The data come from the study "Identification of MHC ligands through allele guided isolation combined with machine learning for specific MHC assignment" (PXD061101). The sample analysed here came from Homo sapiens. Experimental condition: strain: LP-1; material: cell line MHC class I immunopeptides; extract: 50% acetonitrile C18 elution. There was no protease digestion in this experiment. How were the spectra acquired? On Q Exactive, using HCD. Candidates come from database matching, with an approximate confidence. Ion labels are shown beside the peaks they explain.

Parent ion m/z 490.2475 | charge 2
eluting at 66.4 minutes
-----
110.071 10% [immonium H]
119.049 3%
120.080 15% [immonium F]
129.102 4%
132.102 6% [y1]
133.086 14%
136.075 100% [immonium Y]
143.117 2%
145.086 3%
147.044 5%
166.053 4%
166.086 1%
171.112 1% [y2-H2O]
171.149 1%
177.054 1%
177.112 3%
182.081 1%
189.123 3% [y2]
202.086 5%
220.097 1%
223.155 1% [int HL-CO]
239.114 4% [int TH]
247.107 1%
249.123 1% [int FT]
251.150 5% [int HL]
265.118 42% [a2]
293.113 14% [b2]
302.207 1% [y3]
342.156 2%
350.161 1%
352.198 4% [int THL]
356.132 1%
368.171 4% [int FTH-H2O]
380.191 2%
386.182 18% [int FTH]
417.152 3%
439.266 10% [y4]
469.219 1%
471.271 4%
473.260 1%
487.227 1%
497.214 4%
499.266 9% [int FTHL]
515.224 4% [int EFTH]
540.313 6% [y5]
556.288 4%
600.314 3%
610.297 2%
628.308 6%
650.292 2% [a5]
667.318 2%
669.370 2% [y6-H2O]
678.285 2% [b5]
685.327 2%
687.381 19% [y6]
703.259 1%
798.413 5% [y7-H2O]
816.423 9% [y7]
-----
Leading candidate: YEFTHLGL
Chance of being right: 0.99
Formula: C47H66N10O13; Explained intensity: 77%; From protein: Formin-like protein 1 (FMNL1, O95466); Protein positions: 348-355; Observed mass: 978.480 Da; Order not shown by the fragments: none